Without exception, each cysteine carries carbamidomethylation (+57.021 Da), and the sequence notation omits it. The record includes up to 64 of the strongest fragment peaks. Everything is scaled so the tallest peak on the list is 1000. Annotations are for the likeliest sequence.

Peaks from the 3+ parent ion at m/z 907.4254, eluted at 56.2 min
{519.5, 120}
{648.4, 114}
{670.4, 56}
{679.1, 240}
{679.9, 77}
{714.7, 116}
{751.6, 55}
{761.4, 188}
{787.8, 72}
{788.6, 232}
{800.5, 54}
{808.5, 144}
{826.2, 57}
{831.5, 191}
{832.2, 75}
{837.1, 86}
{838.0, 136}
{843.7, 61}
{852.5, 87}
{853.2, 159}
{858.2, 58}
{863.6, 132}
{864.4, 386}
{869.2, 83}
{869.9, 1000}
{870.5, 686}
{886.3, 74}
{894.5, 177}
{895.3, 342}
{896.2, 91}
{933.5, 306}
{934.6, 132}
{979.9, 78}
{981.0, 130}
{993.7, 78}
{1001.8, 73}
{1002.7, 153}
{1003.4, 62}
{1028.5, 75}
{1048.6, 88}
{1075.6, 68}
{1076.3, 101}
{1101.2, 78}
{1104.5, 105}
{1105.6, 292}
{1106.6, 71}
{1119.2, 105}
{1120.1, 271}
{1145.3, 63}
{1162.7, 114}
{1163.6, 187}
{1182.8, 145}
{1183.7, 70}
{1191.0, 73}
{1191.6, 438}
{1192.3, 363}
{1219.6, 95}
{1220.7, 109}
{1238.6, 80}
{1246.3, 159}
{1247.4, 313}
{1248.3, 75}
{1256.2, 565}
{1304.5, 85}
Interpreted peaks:
y6 or b13++: 679.1
b14++: 714.7
b7: 808.5
y25+++: 869.2
y17++: 870.5
y8: 894.5
y10-H2O: 1104.5
Sequence: DHTVLLETASTSTANGNNSQTSTENK (0.60)
Neutral mass: 2719.254 Da

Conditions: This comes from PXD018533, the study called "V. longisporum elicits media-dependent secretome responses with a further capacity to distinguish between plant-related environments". The biological material was derived from Verticillium longisporum. Supernatant proteins precipitated with TCA/acetone, separated by 12% SDS-PAGE, lanes cut into ten slices, in-gel trypsin digestion; C18 PepMap nano-LC with LTQ Velos Pro MS/MS; Proteome Discoverer Sequest/Mascot search, spectral counting. Digested with trypsin. The fragmentation method was CID, and the measurements were made on LTQ Orbitrap Velos. The fragment scans are low resolution (about ±0.5 m/z).